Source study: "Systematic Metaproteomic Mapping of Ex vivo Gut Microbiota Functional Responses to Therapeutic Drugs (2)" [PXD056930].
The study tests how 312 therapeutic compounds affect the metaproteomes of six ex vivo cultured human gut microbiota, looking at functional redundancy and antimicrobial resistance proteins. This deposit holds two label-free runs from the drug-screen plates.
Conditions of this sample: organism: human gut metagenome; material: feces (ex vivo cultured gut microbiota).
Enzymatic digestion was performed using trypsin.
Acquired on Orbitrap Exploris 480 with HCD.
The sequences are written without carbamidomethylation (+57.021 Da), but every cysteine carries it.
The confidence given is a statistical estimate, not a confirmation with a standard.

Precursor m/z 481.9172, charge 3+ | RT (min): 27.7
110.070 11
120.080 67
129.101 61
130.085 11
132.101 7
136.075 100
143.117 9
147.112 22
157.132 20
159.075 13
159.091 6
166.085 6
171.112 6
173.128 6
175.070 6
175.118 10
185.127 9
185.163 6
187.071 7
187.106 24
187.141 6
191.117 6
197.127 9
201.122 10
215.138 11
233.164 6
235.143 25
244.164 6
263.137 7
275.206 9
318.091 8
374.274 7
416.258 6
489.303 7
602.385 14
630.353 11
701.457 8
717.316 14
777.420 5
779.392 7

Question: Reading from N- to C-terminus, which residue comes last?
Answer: K, that is, lysine.

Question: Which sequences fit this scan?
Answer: YVDSDYVLDVKK [0.99]

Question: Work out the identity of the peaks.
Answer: 136.075 = immonium Y, 129.101 = y1-18, 235.143 = a2, 147.112 = y1, 602.385 = y5, 130.085 = y1-17, 275.206 = y2, 701.457 = y6, 318.091 = int(DSD), 263.137 = b2, 374.274 = y3, 489.303 = y4

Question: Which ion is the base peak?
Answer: m/z 136.075 is immonium Y: the immonium ion of tyrosine.